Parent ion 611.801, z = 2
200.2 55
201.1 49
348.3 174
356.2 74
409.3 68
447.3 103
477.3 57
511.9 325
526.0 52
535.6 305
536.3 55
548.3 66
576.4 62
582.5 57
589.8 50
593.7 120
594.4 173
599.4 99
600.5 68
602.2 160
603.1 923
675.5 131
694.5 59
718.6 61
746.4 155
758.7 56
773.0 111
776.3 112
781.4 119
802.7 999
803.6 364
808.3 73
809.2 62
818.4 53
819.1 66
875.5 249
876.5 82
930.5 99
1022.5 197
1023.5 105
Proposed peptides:
- AEFEADIVSNK - 0.99
PTMs: none
Formula: C53H83N13O20
Calculated monoisotopic mass: 1221.5877 Da
Cleavages seen: 5 of 10
Order taken from the database: F3-E4, D6-I7, V8-K11
Peak labels:
447.3,y4
675.5,y6 +DI
746.4,y7 +A
1022.5,y9 +FE
511.9,y9++
576.4,y10++ +E
477.3,b4
548.3,b5 +A
776.3,b7 +DI
348.3,y3 or b3
875.5,y8 or b8
603.1,prec-H2O++
1023.5,y9 M+1

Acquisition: The sample comes from Magallana gigas. The sample: material: gill mitochondria; extract: phosphoprotein-enriched mitochondrial proteins. Protease: trypsin. Low-resolution MS/MS; allow 0.5 m/z on fragment masses.